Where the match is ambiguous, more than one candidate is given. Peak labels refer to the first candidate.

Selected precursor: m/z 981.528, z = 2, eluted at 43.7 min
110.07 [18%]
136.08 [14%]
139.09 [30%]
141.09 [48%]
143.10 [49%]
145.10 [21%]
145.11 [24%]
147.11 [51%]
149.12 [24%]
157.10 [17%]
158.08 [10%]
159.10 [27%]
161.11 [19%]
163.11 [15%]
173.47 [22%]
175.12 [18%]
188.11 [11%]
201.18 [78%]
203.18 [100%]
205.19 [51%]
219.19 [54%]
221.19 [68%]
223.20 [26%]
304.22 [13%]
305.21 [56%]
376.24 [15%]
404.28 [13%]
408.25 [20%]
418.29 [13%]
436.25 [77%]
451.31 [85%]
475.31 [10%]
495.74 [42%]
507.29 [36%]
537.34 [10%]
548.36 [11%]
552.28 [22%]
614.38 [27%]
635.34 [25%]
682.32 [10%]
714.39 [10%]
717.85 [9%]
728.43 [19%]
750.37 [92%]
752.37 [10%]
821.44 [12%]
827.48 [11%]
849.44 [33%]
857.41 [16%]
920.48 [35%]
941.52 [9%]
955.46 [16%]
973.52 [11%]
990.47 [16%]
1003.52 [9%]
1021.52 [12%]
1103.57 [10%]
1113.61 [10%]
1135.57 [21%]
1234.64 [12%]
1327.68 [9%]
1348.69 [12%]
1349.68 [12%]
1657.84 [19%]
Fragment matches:
m/z 136.08: Imm-Y
m/z 408.25: a1
m/z 436.25: b1
m/z 451.31: y1
m/z 507.29: b2
m/z 614.38: y2
m/z 635.34: b3
m/z 728.43: y3
m/z 750.37: b4
m/z 827.48: y4
m/z 849.44: b5
m/z 920.48: b6
m/z 941.52: y5
m/z 1003.52: b7-H2O
m/z 1021.52: b7
m/z 1113.61: y7
m/z 1135.57: b8
m/z 1234.64: b9
m/z 1327.68: y9
m/z 1348.69: b10
Peptide: [+304.2054]-MAQDVATNVNYK[+304.2054]
ID confidence: very high
PTMs: an iTRAQ 8-plex tag on the N-terminus and an iTRAQ 8-plex tag on K12; Elemental formula: C71[13C]14H140N22[15N]2O26S; Monoisotopic mass: 1961.0502 Da; Matched intensity: 33%; Residues whose order the peaks leave open: none

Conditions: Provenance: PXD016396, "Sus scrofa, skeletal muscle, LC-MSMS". The analysed material came from Sus scrofa domesticus. Muscle lysed in SDS/urea buffer with PMSF, reduced with TCEP, alkylated with iodoacetamide, trypsin digested, iTRAQ 8-plex labelled, pooled and fractionated; nano-LC-MS/MS on an Orbitrap instrument. The sample: run type: fraction series; strain: Duroc x Landrace x Large White crossbred; material: longissimus dorsi skeletal muscle; multiplexed diets: control (1.31% lysine), lysine deficiency (0.83% lysine), lysine rescue, pooled reference; fraction: 14. The peptides result from digestion with trypsin. Instrument: Orbitrap Fusion; fragmentation: HCD.